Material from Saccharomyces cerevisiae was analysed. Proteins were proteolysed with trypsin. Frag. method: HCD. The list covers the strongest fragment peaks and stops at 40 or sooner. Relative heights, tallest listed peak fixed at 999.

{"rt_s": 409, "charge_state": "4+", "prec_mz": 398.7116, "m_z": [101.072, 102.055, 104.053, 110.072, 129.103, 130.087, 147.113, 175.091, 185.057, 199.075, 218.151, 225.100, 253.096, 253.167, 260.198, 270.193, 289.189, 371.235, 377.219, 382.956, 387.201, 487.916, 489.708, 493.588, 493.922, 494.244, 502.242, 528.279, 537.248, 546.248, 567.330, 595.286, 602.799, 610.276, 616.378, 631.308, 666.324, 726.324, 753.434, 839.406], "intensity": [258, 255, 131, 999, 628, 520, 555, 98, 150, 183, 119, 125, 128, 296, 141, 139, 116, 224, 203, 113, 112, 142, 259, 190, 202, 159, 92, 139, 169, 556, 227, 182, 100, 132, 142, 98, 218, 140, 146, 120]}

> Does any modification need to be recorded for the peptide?
No modifications to list.

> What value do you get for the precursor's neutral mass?
Take the m/z, subtract 1.00728, multiply what remains by 4, and you get 1590.817 Da.

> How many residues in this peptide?
It has 13 residues.

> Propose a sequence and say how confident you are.
IREESSHHDLQIK
Estimated confidence: confident, 99%

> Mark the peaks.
[(147.113, "y1 +K"), (260.198, "y2 +I"), (616.378, "y5 +DLQ"), (753.434, "y6 +H"), (377.219, "y6(2+)"), (493.588, "y12(3+)"), (270.193, "b2 +IR"), (528.279, "b4 +EE"), (839.406, "b7 +SSH"), (546.248, "b9(2+) +HD"), (602.799, "b10(2+) +L"), (129.103, "y1-18"), (130.087, "y1-17"), (253.167, "b2-17"), (537.248, "b9-18(2+)"), (371.235, "a3"), (225.100, "internal SH"), (253.096, "internal HD"), (101.072, "Imm-Q"), (102.055, "Imm-E"), (110.072, "Imm-H"), (493.922, "y12(3+) 13C")]